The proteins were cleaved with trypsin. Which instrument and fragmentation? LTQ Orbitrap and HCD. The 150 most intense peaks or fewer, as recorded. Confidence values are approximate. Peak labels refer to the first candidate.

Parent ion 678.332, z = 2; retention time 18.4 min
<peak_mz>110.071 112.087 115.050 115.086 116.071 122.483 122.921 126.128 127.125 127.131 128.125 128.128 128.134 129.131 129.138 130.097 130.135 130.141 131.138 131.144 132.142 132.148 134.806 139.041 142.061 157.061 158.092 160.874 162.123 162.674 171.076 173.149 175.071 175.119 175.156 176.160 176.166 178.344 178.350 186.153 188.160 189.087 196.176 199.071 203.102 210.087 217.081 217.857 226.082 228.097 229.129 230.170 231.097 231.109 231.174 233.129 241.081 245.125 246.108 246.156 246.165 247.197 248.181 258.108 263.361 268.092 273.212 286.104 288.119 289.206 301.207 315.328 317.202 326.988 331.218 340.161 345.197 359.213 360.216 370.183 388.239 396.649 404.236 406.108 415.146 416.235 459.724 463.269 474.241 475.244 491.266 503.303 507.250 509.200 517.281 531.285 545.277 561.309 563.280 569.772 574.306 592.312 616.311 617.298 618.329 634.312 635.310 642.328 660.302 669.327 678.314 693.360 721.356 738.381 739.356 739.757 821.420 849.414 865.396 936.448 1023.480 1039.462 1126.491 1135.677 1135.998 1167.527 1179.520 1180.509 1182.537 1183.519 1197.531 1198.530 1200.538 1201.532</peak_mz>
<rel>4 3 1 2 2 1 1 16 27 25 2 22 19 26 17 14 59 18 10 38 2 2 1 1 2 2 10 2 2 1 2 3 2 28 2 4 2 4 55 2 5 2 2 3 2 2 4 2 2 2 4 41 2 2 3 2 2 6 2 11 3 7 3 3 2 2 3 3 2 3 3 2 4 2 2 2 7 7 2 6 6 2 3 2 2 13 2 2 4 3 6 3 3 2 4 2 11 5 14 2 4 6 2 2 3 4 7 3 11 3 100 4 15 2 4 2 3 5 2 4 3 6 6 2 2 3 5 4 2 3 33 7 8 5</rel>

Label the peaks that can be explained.
112.087 -> R-17 immonium; 126.128 -> reporter ion; 127.125 -> reporter ion; 127.131 -> reporter ion; 128.125 -> reporter ion; 128.128 -> reporter ion; 128.134 -> reporter ion; 129.131 -> reporter ion; 129.138 -> reporter ion; 130.135 -> reporter ion; 130.141 -> reporter ion; 131.138 -> reporter ion; 131.144 -> reporter ion; 132.142 -> reporter ion 13C; 132.148 -> reporter ion 13C; 158.092 -> y1-17; 175.119 -> y1; 228.097 -> internal SSA-18; 230.170 -> tag ion; 231.174 -> tag ion 13C; 245.125 -> y2-17; 246.108 -> internal SSA; 289.206 -> a1; 317.202 -> b1; 404.236 -> b2; 463.269 -> a3; 491.266 -> b3; 507.250 -> y5; 574.306 -> b4-18; 592.312 -> b4; 617.298 -> y6-18; 635.310 -> y6; 669.327 -> precursor-18^2; 693.360 -> a5; 721.356 -> b5; 821.420 -> a6; 849.414 -> b6; 865.396 -> y8; 936.448 -> b7; 1023.480 -> b8; 1039.462 -> y10

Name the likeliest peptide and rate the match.
(tmt)-SSSTEQSSASR
Match probability: 0.99

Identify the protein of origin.
Segment polarity protein dishevelled homolog DVL-3 (DVL3, Q92997, Homo sapiens), residues 202 to 212 (other genes whose proteins hold it: 3).

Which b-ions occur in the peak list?
b1, b2, b3, b4, b5, b6, b7 and b8.